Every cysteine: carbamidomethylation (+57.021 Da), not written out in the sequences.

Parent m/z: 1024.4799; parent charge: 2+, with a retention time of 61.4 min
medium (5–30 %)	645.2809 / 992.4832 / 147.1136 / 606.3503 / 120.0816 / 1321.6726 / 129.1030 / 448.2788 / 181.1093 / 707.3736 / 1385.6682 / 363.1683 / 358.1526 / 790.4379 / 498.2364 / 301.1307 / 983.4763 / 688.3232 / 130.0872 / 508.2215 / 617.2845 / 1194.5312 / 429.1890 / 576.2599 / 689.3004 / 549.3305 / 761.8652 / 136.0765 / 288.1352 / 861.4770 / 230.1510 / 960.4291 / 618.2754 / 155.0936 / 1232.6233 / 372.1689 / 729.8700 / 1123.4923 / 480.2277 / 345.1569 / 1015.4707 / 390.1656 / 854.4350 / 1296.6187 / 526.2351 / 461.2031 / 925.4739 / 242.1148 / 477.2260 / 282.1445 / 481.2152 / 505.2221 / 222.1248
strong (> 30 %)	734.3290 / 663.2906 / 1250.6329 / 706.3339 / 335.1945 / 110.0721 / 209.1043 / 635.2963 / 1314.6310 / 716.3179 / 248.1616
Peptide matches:
1. GTFGYHAPEYAM(ox)TGTLSTK (prob. 99%)
Modified residues: oxidation on M12; Molecular formula: C91H134N22O30S; Cleavages seen: 13 of 18; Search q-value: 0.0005; Protein: Receptor-like cytoplasmic kinase 1 (CARK1, Q9LUT0); Position in protein: 238-256; Observed mass: 2046.945 Da; Peptide ends: one end was not made by the enzyme; Order taken from the database: G1-G4, P8-E9, M12-T13
Peaks accounted for: y1 (147.1136); y2 (248.1616); y3 (335.1945); y4 (448.2788); y5 (549.3305); y6 (606.3503); y8 (854.4350); y9 (925.4739); y12 (1314.6310); y13 (1385.6682); y14 2+ (761.8652); b4 (363.1683); b5 (526.2351); b6 (663.2906); b7 (734.3290); b9 (960.4291); b10 (1123.4923); b11 (1194.5312); y1-H2O (129.1030); y1-NH3 (130.0872); y2-H2O (230.1510); y8-CH4SO (790.4379); y9-CH4SO (861.4770); y12-CH4SO (1250.6329); y12-H2O (1296.6187); y13-CH4SO (1321.6726); y14-CH4SO 2+ (729.8700); b3-H2O (288.1352); b4-H2O (345.1569); b5-H2O (508.2215); b6-H2O (645.2809); b7-H2O (716.3179); a5 (498.2364); a6 (635.2963); a7 (706.3339); p-CH4SO 2+ (992.4832); p-H2O 2+ (1015.4707); int. HA-CO (181.1093); int. HA (209.1043); int. YH (301.1307); int. GYH (358.1526); int. YHA (372.1689); int. PEY (390.1656); int. GYHA (429.1890); int. APEY (461.2031); int. FGYH (505.2221); imm H (110.0721); imm F (120.0816); imm Y (136.0765)

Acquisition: The sample derives from Arabidopsis thaliana. Enzyme used for proteolysis: trypsin. Instrument and fragmentation method: Q Exactive HF, HCD.